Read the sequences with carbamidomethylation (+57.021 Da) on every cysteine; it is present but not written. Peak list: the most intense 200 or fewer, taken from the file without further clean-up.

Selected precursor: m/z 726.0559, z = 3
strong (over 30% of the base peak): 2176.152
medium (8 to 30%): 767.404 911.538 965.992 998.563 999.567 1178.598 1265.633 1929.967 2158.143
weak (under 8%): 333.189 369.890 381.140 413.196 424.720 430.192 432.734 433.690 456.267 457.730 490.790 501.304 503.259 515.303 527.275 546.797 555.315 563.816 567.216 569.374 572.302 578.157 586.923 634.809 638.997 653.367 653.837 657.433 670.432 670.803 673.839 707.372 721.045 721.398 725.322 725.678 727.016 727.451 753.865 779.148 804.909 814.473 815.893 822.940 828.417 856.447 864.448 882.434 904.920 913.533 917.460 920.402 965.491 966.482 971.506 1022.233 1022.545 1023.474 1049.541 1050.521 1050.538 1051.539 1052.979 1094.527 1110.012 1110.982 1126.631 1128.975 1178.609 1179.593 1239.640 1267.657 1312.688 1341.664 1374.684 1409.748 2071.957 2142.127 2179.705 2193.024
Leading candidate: IHK[hydroxyisobutyryl]TSNPWQSPSGTLPALR
Est. probability: 40%
Could also be: something else, 60%
Observed mass: 2175.146 Da
Identified fragments: 432.734 -> b7++, 456.267 -> y9++, 490.790 -> y10-H2O++, 563.816 -> y11++, 569.374 -> y5, 653.367 -> b5, 670.432 -> y6, 753.865 -> b13++, 767.404 -> b6, 814.473 -> y8, 856.447 -> y16++, 864.448 -> b7, 911.538 -> y9, 998.563 -> y10, 999.567 -> y10 isotope, 1022.545 -> a8, 1050.538 -> b8, 1051.539 -> b8 isotope, 1126.631 -> y11, 1178.598 -> b9, 1179.593 -> b9 isotope, 1265.633 -> b10, 1312.688 -> y12, 1409.748 -> y13, 2176.152 -> prec

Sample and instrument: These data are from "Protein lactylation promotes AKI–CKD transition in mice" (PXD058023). Source species: Mus musculus. Experimental condition: material: kidney. The proteins underwent trypsin digestion. Tandem mass spectra were obtained on timsTOF Pro. Multiply charged fragments may be listed at their singly charged m/z, since the data were charge-deconvoluted.